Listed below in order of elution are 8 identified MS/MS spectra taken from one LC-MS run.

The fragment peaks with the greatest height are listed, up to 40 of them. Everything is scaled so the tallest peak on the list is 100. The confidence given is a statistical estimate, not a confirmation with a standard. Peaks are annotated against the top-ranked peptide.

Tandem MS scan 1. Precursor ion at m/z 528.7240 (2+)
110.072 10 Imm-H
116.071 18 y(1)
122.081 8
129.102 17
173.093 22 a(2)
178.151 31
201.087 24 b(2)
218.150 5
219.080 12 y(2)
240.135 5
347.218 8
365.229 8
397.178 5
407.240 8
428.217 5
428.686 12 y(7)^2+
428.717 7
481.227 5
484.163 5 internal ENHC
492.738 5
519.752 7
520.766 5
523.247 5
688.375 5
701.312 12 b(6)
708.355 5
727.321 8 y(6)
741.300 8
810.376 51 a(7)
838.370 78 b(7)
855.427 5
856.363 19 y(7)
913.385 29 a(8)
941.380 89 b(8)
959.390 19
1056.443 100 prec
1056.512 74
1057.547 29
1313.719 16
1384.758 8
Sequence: AEEKENHCP
Match confidence: very strong

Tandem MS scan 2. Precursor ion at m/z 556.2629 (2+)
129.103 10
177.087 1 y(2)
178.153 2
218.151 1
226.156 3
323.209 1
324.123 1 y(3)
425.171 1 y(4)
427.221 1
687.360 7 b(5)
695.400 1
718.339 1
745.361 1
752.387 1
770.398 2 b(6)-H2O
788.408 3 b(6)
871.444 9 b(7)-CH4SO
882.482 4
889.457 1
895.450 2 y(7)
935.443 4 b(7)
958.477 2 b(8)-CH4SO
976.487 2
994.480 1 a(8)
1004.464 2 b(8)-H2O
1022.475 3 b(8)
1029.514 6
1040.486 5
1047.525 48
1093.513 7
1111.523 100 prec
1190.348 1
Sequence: SERWKTM[+15.9949]SA
Match confidence: strong

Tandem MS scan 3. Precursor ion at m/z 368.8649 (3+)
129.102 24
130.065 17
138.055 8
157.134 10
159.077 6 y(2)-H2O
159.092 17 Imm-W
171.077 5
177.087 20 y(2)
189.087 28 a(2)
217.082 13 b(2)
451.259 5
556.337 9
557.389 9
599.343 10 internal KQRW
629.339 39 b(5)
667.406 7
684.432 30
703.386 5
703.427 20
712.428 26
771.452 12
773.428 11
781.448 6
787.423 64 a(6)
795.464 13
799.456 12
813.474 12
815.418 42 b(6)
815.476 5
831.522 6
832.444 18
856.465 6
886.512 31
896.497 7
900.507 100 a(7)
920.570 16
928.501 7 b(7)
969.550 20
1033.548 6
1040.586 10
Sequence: SEKQRWISA
Match confidence: strong

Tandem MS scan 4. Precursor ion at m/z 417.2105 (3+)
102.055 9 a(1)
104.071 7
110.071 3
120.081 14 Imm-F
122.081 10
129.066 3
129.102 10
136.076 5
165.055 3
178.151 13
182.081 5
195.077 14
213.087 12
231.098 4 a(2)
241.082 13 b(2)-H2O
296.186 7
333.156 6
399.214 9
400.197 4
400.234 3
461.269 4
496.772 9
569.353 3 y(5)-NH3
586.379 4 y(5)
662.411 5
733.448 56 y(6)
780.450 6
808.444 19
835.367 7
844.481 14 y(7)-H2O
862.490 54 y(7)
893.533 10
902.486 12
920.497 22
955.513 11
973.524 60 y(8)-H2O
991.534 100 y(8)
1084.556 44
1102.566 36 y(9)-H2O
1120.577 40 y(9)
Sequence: EEEEFRRLAA
Match confidence: very strong

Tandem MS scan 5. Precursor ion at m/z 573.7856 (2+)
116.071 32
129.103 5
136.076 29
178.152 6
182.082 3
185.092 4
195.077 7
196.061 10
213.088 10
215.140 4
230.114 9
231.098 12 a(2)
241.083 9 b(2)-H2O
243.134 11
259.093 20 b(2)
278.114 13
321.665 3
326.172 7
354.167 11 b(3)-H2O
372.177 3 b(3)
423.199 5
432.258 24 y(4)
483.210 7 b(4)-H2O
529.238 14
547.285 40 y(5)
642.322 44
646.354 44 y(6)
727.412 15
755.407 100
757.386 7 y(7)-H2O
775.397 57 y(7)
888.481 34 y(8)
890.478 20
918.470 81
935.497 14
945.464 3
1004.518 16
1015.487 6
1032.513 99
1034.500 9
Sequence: EEIEVDSRVA
Match confidence: very strong

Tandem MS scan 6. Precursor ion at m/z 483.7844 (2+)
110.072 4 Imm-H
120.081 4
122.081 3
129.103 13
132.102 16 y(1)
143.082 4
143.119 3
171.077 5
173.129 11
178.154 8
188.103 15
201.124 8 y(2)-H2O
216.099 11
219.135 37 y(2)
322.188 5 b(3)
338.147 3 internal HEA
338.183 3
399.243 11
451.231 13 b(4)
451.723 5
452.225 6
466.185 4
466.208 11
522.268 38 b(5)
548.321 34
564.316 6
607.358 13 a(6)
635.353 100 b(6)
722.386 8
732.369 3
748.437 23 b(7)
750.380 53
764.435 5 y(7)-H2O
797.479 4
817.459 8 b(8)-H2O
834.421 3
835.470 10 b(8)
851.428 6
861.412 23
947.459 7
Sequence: ALHEAILSI
Match confidence: strong

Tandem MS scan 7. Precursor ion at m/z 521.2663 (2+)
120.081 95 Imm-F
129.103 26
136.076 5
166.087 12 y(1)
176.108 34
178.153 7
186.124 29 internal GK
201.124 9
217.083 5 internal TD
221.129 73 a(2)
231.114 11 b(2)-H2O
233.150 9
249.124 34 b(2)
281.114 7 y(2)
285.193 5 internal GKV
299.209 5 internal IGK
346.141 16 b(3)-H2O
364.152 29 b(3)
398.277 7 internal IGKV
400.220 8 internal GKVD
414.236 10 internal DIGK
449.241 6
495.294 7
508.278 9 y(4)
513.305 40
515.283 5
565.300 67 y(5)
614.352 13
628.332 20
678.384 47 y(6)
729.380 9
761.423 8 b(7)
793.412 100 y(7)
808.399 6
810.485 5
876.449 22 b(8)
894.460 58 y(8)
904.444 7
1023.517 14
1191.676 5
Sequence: FTDIGKVDF
Match confidence: very strong

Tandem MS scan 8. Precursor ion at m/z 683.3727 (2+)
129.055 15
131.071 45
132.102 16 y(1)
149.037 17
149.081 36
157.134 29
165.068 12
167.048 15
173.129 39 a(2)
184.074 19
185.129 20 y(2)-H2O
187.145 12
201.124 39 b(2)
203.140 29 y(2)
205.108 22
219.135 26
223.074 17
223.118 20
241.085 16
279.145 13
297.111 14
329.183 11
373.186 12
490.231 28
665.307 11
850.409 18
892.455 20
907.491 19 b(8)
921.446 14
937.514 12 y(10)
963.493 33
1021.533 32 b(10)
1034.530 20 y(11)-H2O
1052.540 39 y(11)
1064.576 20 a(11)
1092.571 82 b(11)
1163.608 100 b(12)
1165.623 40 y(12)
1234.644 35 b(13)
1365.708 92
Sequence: SLLDVEHLGGAAAL
Match confidence: very strong

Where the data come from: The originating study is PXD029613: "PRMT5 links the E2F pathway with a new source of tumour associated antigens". This one is from Homo sapiens. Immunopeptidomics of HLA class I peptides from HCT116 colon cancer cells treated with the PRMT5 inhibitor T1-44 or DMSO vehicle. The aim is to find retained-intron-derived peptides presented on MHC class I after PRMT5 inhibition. The workflow contained no protease digestion step. Mass spectrometer used: Orbitrap Fusion Lumos.